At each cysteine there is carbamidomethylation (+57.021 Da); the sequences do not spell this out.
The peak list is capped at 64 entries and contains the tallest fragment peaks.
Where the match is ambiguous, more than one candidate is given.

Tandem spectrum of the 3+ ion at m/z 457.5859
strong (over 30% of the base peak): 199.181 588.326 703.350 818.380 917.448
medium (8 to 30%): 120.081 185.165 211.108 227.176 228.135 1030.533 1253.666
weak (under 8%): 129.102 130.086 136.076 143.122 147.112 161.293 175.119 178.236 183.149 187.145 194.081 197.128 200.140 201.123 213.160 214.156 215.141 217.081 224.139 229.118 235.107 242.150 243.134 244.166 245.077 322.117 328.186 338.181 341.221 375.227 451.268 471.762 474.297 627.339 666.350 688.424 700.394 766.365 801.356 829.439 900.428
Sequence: VQLIVN(+0.98)DHLYR
Confidence: 99%
Elemental formula: C62H99N17O18
Calculated mass: 1369.7354 Da
Bond coverage: 9 of 10
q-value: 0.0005
Observed mass: 1369.736 Da
Residues whose order the peaks leave open: V1-Q2
Assignments:
818.380  y6+
917.448  y7+
588.326  y4+
199.181  internal LI-CO
703.350  y5+
228.135  b2+
1030.533  y8+
227.176  internal LI
185.165  internal IV-CO
1253.666  y10-H2O+
211.108  b2-NH3+
175.119  y1+
136.076  imm. Y
451.268  y3+
242.150  internal QL
213.160  internal IV
341.221  b3+
801.356  y6-NH3+
900.428  y7-NH3+
214.156  internal QL-CO
627.339  y10-H2O++
338.181  y2+
328.186  internal IVN(+0.98)
200.140  a2+

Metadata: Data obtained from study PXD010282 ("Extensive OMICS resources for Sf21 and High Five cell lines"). The study covers Spodoptera frugiperda and Trichoplusia ni. Sample conditions: strain: High Five; material: cells; extract: tryptic peptides, high pH reversed-phase prefractionated; method: MaxQuant Andromeda peak list, HCD FTMS. Cleaved with trypsin. Note that fragments of known charge are reported as if singly charged.